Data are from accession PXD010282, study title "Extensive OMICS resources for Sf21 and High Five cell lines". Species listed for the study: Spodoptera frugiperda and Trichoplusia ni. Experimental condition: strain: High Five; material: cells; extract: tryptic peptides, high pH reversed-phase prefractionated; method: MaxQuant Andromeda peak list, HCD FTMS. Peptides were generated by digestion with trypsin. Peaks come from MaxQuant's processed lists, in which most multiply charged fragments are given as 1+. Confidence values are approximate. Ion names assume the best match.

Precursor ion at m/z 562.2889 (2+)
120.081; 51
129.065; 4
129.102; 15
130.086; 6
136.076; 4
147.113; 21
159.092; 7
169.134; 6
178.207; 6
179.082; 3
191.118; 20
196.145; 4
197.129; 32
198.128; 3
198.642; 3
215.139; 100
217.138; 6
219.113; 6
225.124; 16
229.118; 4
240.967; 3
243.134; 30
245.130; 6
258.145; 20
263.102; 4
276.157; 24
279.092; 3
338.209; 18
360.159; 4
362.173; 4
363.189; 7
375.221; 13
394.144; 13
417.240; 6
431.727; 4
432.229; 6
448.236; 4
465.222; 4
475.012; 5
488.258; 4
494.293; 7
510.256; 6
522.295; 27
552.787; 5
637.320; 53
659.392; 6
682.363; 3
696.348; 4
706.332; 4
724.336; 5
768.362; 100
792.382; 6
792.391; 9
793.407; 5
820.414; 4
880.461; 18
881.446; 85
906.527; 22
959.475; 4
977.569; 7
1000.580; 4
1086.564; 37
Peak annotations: 147.113 y1 +K, 276.157 y2 +E, 375.221 y3 +V, 522.295 y4 +F, 637.320 y5 +D, 768.362 y6 +M, 881.446 y7 +L, 243.134 b2 +EL, 129.102 y1-18, 130.086 y1-17, 258.145 y2-18, 225.124 b2-18, 338.209 b3-18, 215.139 a2, 217.138 int(LM-28), 229.118 int(VE), 245.130 int(LM), 263.102 int(DF), 360.159 int(LMD), 362.173 int(DFV), 394.144 int(MDF), 120.081 Imm-F
Likeliest peptide: ELLMDFVEK - near certain, 99%
Modifications: none
Chemical formula: C51H82N10O16S
Mass error: +0.1 ppm
Share of listed intensity explained: 67%
Cleavages seen: 7 of 8
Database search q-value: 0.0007
Precursor neutral mass: 1122.563 Da